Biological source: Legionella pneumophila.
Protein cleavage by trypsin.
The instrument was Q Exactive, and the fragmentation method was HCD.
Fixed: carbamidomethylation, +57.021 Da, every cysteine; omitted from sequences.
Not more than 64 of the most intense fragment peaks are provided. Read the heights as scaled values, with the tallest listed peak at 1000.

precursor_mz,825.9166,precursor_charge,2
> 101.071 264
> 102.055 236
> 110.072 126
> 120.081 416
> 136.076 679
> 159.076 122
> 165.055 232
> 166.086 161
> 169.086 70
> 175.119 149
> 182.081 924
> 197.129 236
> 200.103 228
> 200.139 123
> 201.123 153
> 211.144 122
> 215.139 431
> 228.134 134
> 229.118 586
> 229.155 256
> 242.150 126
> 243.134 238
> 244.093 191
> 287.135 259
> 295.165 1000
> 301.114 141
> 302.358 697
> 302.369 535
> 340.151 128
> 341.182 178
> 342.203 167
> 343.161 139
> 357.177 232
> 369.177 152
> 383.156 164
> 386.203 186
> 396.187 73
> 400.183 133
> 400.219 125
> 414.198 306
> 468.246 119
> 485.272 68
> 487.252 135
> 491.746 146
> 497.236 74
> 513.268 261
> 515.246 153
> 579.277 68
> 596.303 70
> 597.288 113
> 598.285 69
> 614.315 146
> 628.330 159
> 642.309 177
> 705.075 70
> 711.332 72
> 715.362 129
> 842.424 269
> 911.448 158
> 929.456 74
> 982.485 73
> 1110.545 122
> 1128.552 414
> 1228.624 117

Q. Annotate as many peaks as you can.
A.
- y1, 182.081
- y2, 295.165
- b4, 414.198
- b5, 513.268
- b6, 642.309
- b8, 842.424
- b9, 929.456
- b11, 1128.552
- b4-H2O, 396.187
- b7-H2O, 711.332
- b9-H2O, 911.448
- b10-H2O, 982.485
- b11-H2O, 1110.545
- a4, 386.203
- a5, 485.272
- a6, 614.315
- internal SAQ, 287.135
- internal GNE, 301.114
- internal VEL, 342.203
- internal NEV, 343.161
- internal QVE, 357.177
- internal GNEV, 400.183
- internal LSAQ, 400.219
- immonium Q, 101.071
- immonium E, 102.055
- immonium Y, 136.076

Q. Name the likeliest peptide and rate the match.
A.
1) LGNEVESLSAQVELY [0.99]

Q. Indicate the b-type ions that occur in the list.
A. b4, b5, b6, b8, b9 and b11.